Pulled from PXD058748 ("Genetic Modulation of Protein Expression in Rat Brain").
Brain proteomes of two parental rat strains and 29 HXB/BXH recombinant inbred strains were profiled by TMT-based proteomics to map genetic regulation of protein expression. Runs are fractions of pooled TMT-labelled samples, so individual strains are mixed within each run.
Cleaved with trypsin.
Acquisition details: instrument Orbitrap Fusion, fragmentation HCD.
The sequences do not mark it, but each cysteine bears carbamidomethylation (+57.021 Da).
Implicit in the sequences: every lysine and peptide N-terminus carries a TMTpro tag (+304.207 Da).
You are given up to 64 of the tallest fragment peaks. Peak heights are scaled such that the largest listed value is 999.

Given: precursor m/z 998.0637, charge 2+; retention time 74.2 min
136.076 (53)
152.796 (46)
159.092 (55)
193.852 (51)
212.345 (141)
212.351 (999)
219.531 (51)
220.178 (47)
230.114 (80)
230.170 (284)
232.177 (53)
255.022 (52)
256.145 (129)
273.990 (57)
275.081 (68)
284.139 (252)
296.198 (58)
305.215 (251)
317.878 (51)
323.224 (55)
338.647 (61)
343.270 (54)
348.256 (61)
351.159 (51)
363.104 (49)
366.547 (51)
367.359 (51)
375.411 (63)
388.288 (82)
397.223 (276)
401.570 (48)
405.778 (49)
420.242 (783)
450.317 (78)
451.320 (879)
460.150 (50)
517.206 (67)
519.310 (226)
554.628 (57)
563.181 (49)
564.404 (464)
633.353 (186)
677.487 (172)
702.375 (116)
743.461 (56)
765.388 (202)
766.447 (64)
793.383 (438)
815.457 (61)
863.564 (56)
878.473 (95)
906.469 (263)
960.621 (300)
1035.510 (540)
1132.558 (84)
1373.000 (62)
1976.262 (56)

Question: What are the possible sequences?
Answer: {"DVNCLEPWLIK": "99%"}

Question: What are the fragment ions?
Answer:
| m/z | ion |
|---|---|
| 451.32 | y1 |
| 564.40 | y2 |
| 677.49 | y3 |
| 863.56 | y4 |
| 960.62 | y5 |
| 420.24 | b1 |
| 519.31 | b2 |
| 633.35 | b3 |
| 793.38 | b4 |
| 906.47 | b5 |
| 1035.51 | b6 |
| 1132.56 | b7 |
| 765.39 | a4 |
| 878.47 | a5 |
| 256.15 | int(PW-CO) |
| 275.08 | int(NC) |
| 284.14 | int(PW) |
| 397.22 | int(PWL) |
| 517.21 | int(NCLE) |
| 159.09 | immonium W |
| 305.22 | whole tag |